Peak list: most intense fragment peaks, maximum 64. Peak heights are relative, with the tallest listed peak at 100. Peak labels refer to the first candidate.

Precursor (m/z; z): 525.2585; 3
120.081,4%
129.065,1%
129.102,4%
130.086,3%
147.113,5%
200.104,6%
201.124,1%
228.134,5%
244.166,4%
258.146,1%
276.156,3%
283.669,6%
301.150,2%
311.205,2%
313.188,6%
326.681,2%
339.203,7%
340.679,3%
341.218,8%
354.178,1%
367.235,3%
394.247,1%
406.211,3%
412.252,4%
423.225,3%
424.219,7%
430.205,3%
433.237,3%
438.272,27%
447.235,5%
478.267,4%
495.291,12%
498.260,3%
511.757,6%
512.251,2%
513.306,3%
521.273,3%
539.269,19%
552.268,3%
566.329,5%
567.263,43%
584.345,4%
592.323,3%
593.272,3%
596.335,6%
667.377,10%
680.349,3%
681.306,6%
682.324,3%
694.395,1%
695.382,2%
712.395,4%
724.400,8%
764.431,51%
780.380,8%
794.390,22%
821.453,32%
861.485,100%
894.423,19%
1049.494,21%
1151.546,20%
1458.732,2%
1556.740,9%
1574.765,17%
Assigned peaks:
  147.113 y1 +K
  276.156 y2 +E
  423.225 y3 +F
  552.268 y4 +E
  681.306 y5 +E
  780.380 y6 +V
  894.423 y7 +N
  1458.732 y12
  430.205 b4
  567.263 b5 +H
  680.349 b6 +I
  340.679 b6^2+
  794.390 b7 +N
  447.235 b8^2+ +V
  511.757 b9^2+ +E
  1151.546 b10 +E
  129.102 y1-H2O
  130.086 y1-NH3
  258.146 y2-H2O
  539.269 a5
  120.081 immonium F
Proposed peptide: DRTGHINVEEFEK (99%)
PTMs: none
Monoisotopic mass: 1572.7532 Da
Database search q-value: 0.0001
Species: Trichoplusia ni
Neutral mass: 1572.754 Da

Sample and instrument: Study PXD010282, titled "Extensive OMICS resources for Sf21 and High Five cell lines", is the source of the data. Species listed for the study: Spodoptera frugiperda and Trichoplusia ni. Cleaved with trypsin. Fragment peaks have been charge-reduced to 1+ wherever their charge could be determined.